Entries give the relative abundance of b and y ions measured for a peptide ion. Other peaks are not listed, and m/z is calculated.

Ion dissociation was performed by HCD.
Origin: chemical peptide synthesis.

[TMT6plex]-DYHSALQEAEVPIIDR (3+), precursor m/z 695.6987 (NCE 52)
175.1190 460 y(1)
290.1459 50 y(2)
323.1633 539 b(3)++
345.1971 999 b(1)
366.6794 450 b(4)++
402.1979 130 b(5)++
403.2299 50 y(3)
458.7399 20 b(6)++
508.2605 749 b(2)
516.3140 30 y(4)
613.3668 90 y(5)
645.3194 100 b(3)
712.4352 30 y(6)
732.3514 60 b(4)
785.3910 20 b(12)++
803.3885 30 b(5)
912.5149 10 y(8)

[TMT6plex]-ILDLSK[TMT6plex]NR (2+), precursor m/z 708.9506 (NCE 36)
175.1190 280 y(1)
289.1619 40 y(2)
343.2543 619 b(1)
423.7716 569 y(5)++
456.3383 220 b(2)
481.2850 40 y(6)++
537.8271 40 y(7)++
564.8733 40 b(6)++
571.3653 999 b(3)
621.8947 170 b(7)++
646.4198 90 y(3)
684.4493 110 b(4)
733.4518 120 y(4)
771.4814 60 b(5)
846.5359 999 y(5)
961.5628 320 y(6)
1074.6469 719 y(7)
1242.7822 480 b(7)

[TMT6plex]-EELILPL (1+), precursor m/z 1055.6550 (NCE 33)
229.1547 40 y(2)
342.2387 10 y(3)
359.2128 70 b(1)
488.2554 310 b(2)
601.3395 709 b(3)
714.4235 999 b(4)
827.5076 629 b(5)
924.5604 10 b(6)

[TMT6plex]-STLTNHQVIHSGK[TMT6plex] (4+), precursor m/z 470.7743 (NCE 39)
260.6682 20 y(3)++
317.2022 70 b(1)
329.1977 170 y(4)++
376.2757 170 y(1)
378.8909 50 y(8)+++
385.7397 20 y(5)++
418.2499 390 b(2)
433.2972 569 y(2)
442.2454 300 b(6)++
499.3032 40 y(7)++
506.2747 599 b(7)++
520.3292 999 y(3)
531.3340 270 b(3)
555.8089 240 b(8)++
567.8327 20 y(8)++
612.3509 40 b(9)++
632.3817 160 b(4)
657.3881 220 y(4)
746.4246 290 b(5)
770.4722 70 y(5)
869.5406 40 y(6)
883.4835 50 b(6)

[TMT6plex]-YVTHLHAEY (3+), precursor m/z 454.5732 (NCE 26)
182.0812 490 y(1)
311.1237 20 y(2)
365.7079 140 b(4)++
393.2336 80 b(1)
422.2499 80 b(5)++
490.7794 999 b(6)++
492.3019 150 b(2)
519.2198 30 y(4)
526.2980 639 b(7)++
590.8193 749 b(8)++
593.3496 150 b(3)
632.3038 40 y(5)
730.4086 180 b(4)
769.3628 30 y(6)
843.4926 300 b(5)